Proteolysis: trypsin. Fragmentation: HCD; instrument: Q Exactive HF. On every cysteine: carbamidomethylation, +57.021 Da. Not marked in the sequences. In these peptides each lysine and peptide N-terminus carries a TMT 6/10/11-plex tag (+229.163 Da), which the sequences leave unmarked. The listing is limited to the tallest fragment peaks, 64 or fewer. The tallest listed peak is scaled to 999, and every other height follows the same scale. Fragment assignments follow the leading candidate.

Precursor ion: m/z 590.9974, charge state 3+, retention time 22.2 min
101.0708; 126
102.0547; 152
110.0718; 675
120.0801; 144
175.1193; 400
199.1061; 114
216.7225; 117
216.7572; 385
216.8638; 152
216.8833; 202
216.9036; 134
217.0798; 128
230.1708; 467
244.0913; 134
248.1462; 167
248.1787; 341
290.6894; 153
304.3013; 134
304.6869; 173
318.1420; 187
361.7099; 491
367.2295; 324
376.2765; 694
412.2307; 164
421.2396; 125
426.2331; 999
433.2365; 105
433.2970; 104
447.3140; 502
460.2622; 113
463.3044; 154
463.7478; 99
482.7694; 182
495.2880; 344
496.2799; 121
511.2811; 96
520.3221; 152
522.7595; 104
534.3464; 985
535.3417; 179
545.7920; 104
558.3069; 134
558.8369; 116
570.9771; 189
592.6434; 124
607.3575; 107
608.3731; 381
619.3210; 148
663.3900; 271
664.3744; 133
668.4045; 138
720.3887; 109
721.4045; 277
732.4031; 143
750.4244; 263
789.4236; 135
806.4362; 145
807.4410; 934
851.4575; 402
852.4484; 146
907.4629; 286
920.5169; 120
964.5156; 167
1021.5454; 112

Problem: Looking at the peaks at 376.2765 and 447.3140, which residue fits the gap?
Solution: The observed gap, 71.0375, agrees with the residue mass of alanine (A), 71.0371.

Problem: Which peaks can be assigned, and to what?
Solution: 376.2765 -> y1+ | 447.3140 -> y2+ | 534.3464 -> y3+ | 663.3900 -> y4+ | 750.4244 -> y5+ | 807.4410 -> y6+ | 920.5169 -> y7+ | 367.2295 -> b1+ | 495.2880 -> b2+ | 248.1462 -> b2++ | 608.3731 -> b3+ | 304.6869 -> b3++ | 361.7099 -> b4++ | 851.4575 -> b5+ | 426.2331 -> b5++ | 482.7694 -> b6++ | 1021.5454 -> b7+ | 511.2811 -> b7++ | 619.3210 -> b9++ | 732.4031 -> y5-H2O+ | 789.4236 -> y6-H2O+ | 545.7920 -> b8-H2O++ | 217.0798 -> internal-SE | 244.0913 -> internal-NE | 101.0708 -> immonium Q | 102.0547 -> immonium E | 110.0718 -> immonium H | 230.1708 -> whole tag

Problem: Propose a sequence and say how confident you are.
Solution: HQLNELGSESAK (0.99)

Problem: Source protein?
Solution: Nipped-B protein (Nipbl, A0A0G2K0J4), residues 1230 to 1241.